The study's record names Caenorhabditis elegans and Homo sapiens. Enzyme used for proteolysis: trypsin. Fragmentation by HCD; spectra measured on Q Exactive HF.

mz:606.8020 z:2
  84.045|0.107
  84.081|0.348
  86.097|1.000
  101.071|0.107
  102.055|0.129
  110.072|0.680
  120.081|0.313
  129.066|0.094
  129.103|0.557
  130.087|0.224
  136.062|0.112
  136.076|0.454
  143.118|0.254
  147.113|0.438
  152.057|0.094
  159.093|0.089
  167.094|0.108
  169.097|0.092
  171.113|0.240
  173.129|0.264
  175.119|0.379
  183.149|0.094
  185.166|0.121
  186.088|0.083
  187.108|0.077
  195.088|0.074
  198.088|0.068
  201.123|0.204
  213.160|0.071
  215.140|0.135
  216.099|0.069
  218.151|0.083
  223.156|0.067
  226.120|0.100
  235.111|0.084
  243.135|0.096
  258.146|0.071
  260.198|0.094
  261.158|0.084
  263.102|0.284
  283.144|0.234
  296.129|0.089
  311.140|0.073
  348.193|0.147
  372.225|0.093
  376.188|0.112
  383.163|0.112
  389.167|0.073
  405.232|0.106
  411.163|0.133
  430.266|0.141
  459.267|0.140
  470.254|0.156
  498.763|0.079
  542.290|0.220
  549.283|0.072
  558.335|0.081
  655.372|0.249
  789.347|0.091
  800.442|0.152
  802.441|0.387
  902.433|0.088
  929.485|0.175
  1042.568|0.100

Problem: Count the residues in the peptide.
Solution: Length: 10 residues.

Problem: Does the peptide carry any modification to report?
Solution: No modification to report.

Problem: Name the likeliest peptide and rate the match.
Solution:
1) DTGHFLHVMR	0.99

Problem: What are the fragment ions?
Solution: 175.12 is y1 | 405.23 is y3 | 542.29 is y4 | 655.37 is y5 | 802.44 is y6 | 470.25 is y7 2+ | 498.76 is y8 2+ | 549.28 is y9 2+ | 411.16 is b4 | 86.10 is Imm-L/I | 110.07 is Imm-H | 120.08 is Imm-F

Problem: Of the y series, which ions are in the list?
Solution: y1, y3, y4, y5, y6, y7, y8 and y9.